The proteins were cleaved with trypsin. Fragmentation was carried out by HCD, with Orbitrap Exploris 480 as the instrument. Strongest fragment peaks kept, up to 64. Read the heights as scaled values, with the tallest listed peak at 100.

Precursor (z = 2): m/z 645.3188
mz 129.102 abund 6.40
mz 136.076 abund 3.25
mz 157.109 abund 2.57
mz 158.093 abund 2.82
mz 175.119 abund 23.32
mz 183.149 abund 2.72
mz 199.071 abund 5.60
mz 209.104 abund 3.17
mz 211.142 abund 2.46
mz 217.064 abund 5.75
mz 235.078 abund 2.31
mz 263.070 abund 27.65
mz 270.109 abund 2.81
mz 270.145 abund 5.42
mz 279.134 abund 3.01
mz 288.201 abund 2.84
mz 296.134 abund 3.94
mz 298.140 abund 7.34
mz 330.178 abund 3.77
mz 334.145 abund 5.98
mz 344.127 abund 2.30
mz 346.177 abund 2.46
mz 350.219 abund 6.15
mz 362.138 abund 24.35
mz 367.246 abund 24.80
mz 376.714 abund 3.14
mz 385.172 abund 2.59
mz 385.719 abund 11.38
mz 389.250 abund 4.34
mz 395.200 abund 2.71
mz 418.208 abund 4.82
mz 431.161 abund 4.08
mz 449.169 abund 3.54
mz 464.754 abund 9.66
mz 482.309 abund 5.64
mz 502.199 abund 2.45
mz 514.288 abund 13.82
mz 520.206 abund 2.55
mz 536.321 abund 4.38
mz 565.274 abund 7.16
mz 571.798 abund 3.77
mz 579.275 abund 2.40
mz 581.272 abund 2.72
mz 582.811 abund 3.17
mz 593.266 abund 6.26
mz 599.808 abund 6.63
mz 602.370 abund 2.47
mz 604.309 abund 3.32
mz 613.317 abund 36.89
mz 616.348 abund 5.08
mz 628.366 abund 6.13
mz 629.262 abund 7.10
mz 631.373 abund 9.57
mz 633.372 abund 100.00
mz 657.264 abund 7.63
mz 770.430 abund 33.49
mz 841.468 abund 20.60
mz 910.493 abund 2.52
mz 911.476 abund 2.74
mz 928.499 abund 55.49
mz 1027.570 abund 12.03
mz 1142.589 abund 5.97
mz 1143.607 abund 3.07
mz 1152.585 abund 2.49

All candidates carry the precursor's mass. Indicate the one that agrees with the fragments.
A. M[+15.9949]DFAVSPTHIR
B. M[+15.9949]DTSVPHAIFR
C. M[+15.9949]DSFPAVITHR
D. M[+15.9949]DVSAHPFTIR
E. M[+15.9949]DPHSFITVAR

Choice D (M[+15.9949]DVSAHPFTIR). Matches among the b and y ions: 7 for A, 6 for B, 6 for C, 19 for D and 6 for E.

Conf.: secure, 99%
Identified fragments: y(1)-18 (157.109), y(1)-17 (158.093), y(1) (175.119), b(2)-64 (199.071), AH internal (209.104), a(2) (235.078), b(2) (263.070), y(2) (288.201), SAH internal (296.134), b(3)-64 (298.140), a(3) (334.145), b(3)-18 (344.127), PFT internal (346.177), b(3) (362.138), y(6)-18^2 (376.714), b(4)-64 (385.172), y(6)^2 (385.719), y(3) (389.250), VSAH internal (395.200), b(4)-18 (431.161), b(4) (449.169), y(8)^2 (464.754), b(5)-18 (502.199), y(9)^2 (514.288), b(5) (520.206), y(4) (536.321), y(10)^2 (571.798), b(6)-64 (593.266), precursor-64^2 (613.317), y(5)-17 (616.348), y(5) (633.372), b(6) (657.264), y(6) (770.430), y(7) (841.468), y(8)-18 (910.493), y(8)-17 (911.476), y(8) (928.499), y(9) (1027.570), y(10) (1142.589)